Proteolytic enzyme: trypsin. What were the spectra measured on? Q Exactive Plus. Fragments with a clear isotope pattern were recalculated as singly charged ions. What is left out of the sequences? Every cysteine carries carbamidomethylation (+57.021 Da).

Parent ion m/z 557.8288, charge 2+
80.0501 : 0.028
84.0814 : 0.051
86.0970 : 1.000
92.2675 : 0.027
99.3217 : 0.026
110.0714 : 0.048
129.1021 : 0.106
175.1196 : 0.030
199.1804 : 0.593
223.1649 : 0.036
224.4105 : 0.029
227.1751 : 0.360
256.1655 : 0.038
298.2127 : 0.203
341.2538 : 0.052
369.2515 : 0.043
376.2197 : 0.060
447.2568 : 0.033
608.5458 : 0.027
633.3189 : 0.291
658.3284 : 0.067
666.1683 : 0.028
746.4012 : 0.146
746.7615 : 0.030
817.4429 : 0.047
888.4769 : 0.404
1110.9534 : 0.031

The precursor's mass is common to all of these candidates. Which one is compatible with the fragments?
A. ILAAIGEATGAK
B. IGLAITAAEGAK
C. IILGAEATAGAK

A: ILAAIGEATGAK.

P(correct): 0.99
What each peak is: 86.10: L/I immonium, 199.18: a2, 888.48: y10, 227.18: b2, 633.32: y7, 298.21: b3, 746.40: y8, 129.10: y1-H2O, 376.22: y4, 341.25: a4, 84.08: K-NH3 immonium, 817.44: y9, 369.25: b4, 256.17: int. LAA, 447.26: y5